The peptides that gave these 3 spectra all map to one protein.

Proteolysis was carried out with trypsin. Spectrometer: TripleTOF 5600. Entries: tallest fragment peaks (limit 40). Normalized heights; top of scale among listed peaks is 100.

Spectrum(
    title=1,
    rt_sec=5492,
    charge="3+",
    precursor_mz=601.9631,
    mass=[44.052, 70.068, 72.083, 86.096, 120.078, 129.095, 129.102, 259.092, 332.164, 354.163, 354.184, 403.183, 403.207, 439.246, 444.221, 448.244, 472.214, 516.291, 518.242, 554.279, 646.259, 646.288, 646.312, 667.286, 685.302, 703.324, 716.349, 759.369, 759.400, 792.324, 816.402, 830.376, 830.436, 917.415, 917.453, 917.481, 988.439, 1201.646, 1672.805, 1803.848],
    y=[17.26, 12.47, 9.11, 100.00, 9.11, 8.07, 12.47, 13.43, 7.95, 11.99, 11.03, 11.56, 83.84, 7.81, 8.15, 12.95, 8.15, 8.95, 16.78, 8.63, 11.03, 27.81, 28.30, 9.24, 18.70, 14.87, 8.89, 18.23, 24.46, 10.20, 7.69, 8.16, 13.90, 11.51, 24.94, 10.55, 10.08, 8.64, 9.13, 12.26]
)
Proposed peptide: EELLSMLASALQDPMR
Probability correct: 0.99
Labelled peaks: [(86.096, "imm L/I"), (403.207, "y3"), (646.288, "y5"), (917.453, "y8"), (685.302, "b6-H2O"), (759.369, "y6"), (518.242, "y4"), (703.324, "b6"), (830.436, "y7"), (259.092, "b2"), (70.068, "imm P"), (354.163, "b3-H2O"), (988.439, "y9"), (554.279, "b5-H2O"), (332.164, "int(LSM)"), (816.402, "b7")]

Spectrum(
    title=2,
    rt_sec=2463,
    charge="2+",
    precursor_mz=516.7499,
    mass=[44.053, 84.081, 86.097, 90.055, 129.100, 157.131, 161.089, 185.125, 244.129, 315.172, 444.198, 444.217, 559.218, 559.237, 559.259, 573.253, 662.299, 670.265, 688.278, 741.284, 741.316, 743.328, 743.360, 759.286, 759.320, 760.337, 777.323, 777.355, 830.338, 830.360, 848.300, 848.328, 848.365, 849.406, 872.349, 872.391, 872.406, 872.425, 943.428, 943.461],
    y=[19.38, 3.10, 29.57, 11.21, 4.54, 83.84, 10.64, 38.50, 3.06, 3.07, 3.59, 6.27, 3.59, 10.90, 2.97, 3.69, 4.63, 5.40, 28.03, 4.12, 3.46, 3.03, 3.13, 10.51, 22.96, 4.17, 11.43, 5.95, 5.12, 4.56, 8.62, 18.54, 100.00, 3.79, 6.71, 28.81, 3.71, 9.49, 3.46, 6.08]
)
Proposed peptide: AIADKEDEAA
Probability correct: 0.99
Labelled peaks: [(848.365, "y8"), (157.131, "a2"), (185.125, "b2"), (86.097, "imm L/I"), (759.320, "y7-H2O"), (777.323, "y7"), (90.055, "y1"), (161.089, "y2"), (662.299, "y6"), (830.360, "y8-H2O"), (872.406, "b8"), (943.428, "b9"), (743.360, "b7"), (84.081, "imm K-NH3"), (244.129, "int(DK)")]

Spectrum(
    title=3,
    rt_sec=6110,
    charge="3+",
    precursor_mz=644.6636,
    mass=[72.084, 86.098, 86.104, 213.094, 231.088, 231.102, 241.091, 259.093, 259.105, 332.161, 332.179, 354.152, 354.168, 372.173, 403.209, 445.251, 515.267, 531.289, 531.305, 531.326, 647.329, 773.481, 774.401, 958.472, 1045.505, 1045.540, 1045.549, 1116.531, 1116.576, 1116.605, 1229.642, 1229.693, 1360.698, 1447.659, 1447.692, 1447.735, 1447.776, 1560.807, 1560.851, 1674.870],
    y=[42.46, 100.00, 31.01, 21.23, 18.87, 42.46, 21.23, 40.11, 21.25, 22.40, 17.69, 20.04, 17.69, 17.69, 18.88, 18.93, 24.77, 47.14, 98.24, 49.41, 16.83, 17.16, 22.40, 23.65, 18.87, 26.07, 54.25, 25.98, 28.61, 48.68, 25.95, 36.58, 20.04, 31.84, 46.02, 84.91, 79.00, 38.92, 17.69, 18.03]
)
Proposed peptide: EELLSMLASALQDPMRK
Probability correct: 0.99
Labelled peaks: [(86.098, "imm L/I"), (531.305, "y4"), (1447.735, "y13"), (1045.549, "y9"), (231.102, "a2"), (259.093, "b2"), (1560.807, "y14"), (1116.576, "y10"), (1045.540, "b10"), (1229.642, "y11"), (332.161, "int(LSM)"), (774.401, "y6"), (241.091, "b2-H2O"), (1360.698, "y12"), (445.251, "int(LLSM)"), (354.168, "b3-H2O"), (372.173, "b3")]

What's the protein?
Large ribosomal subunit protein uL10 (rplJ, A5VIA9, Limosilactobacillus reuteri).

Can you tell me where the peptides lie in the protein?
EELLSMLASALQDPMR (134-149), EELLSMLASALQDPMRK (134-150), AIADKEDEAA (157-166).

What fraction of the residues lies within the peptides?
A total of 27 of 166 residues (16%).